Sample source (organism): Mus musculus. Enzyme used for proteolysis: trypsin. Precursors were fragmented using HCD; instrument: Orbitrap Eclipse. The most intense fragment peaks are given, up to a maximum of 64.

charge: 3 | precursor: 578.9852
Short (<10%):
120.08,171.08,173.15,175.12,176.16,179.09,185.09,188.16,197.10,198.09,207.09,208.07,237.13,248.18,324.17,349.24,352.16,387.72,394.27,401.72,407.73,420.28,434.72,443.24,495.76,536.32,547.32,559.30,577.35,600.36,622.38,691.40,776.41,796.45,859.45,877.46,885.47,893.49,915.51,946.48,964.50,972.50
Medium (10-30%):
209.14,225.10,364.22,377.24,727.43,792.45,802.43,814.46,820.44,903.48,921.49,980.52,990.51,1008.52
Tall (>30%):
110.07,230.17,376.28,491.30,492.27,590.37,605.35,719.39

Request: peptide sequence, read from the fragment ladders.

Charge 3+ and m/z 578.9852 put the neutral mass of the precursor at 1733.934 Da.

Beginning at water plus a proton (19.018), read the y ions from the C-terminus:
y1 376.28: +357.26 = K(+229.16)
y2 491.30: +115.02 = D
y3 590.37: +99.07 = V
y4 727.43: +137.06 = H
y5 814.46: +87.03 = S
y6 915.51: +101.05 = T
MH+ - last y ion: 819.43 = a gap of unknown composition

From a start of one proton (1.007), the b ions read from the N-terminal end:
b1 377.24: +376.23 = F with the terminal +229.16
b2 492.27: +115.03 = D
b3 605.35: +113.08 = L/I
b4 719.39: +114.04 = N
b5 820.44: +101.05 = T
b6 921.49: +101.05 = T
b7 1008.52: +87.03 = S

Peptide: (+229.16)-FDLNTTSHVDK(+229.16) | calculated mass: 1733.935 Da. The ladders do not distinguish L from I.

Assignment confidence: firm
Labelled peaks:
110.07 Imm-H
120.08 Imm-F
197.10 internal SH-CO
207.09 internal SH-H2O
209.14 internal HV-CO
225.10 internal SH
230.17 tag ion
237.13 internal HV
324.17 internal SHV
349.24 a1
352.16 internal HVD
364.22 y4++
376.28 y1
377.24 b1
407.73 y5++
491.30 y2
492.27 b2
577.35 a3
590.37 y3
605.35 b3
691.40 a4
719.39 b4
727.43 y4
792.45 a5
796.45 y5-H2O
802.43 b5-H2O
814.46 y5
820.44 b5
893.49 a6
903.48 b6-H2O
915.51 y6
921.49 b6
980.52 a7
990.51 b7-H2O
1008.52 b7